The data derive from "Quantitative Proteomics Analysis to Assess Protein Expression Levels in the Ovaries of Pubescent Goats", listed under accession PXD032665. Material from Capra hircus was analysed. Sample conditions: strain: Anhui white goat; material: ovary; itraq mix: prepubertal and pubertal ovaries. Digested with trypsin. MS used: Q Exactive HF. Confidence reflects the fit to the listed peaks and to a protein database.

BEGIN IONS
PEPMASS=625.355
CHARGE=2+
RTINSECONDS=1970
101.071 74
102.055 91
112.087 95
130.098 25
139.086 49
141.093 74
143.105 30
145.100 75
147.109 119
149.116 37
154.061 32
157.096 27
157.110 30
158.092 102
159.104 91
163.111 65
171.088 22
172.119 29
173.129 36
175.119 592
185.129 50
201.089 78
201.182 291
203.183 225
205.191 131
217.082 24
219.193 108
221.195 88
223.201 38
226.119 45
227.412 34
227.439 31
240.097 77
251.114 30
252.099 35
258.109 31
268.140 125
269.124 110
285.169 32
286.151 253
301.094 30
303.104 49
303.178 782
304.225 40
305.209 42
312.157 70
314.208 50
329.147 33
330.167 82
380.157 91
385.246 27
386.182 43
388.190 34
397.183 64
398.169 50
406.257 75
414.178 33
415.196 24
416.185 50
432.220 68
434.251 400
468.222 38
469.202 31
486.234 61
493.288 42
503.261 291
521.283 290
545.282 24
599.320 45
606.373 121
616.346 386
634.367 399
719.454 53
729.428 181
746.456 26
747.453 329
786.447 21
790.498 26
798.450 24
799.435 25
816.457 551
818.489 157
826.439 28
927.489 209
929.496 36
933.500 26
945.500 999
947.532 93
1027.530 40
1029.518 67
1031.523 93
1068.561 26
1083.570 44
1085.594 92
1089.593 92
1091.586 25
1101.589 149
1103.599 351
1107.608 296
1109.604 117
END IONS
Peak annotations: 101.07 (imm(Q)), 102.06 (imm(E)), 112.09 (imm(R-NH3)), 157.11 (y1-H2O), 158.09 (y1-NH3), 175.12 (y1), 185.13 (internal LA), 201.09 (internal AE), 240.10 (internal EQ-H2O), 258.11 (internal EQ), 285.17 (y2-H2O), 286.15 (y2-NH3), 303.18 (y2), 314.21 (internal SLL), 329.15 (internal AEQ), 385.25 (internal SLLA), 406.26 (a1), 415.20 (y3-NH3), 432.22 (y3), 434.25 (b1), 486.23 (y4-NH3), 493.29 (a2), 503.26 (y4), 521.28 (b2), 599.32 (y5-NH3), 606.37 (a3), 616.35 (y5), 634.37 (b3), 729.43 (y6), 747.45 (b4), 790.50 (a5), 798.45 (y7-H2O), 799.44 (y7-NH3), 816.46 (y7), 818.49 (b5), 947.53 (b6)
Potential peptides:
1) [iTRAQ8plex]-ESLLAEQR - secure
Mods: an iTRAQ 8-plex tag on the N-terminus
Elemental formula: C46[13C]7H92N15[15N]O18
Monoisotopic mass: 1248.6981 Da
Matched intensity: 52%
Bond coverage: 7 of 7
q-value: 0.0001
Measured neutral mass: 1248.695 Da